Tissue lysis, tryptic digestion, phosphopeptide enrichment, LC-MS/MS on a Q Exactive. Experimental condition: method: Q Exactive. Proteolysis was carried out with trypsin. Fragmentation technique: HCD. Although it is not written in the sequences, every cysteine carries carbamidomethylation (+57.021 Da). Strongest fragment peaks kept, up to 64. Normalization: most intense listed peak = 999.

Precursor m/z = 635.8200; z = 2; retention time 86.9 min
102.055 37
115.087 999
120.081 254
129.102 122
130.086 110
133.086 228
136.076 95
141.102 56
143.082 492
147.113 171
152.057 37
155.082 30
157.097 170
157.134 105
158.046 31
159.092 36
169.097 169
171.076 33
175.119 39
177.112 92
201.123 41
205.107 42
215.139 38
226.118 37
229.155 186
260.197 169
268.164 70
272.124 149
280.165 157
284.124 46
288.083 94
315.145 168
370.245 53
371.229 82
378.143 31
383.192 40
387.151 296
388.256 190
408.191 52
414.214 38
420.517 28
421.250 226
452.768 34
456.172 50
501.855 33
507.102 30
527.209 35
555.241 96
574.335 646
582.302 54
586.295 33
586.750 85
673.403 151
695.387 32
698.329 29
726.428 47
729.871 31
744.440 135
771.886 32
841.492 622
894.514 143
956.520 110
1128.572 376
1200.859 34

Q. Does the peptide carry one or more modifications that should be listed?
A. Modified: yes (carbamylation on the N-terminus).

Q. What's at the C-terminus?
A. The residue is lysine (K).

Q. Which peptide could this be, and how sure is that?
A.
  (carb)-VGDDPAVWQLK, 0.99

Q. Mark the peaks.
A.
115.087	a1
129.102	y1-H2O
130.086	y1-NH3
141.102	int. PA-CO
143.082	b1
147.113	y1
159.092	imm W
169.097	int. PA
260.197	y2
268.164	int. PAV
284.124	int. DPA
288.083	int. GDD
315.145	int. WQ
370.245	y3-H2O
371.229	y3-NH3
383.192	int. DPAV
388.256	y3
414.214	int. VWQ
421.250	y7^2
527.209	b5
574.335	y4
582.302	int. PAVWQ
673.403	y5
695.387	int. PAVWQL
744.440	y6
841.492	y7
956.520	y8
1128.572	y10

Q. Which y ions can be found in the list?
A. y1, y2, y3, y4, y5, y6, y7, y8 and y10.

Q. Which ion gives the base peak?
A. You are looking at a1 at m/z 115.087, which corresponds to the first residue (V), charge 1+, minus CO.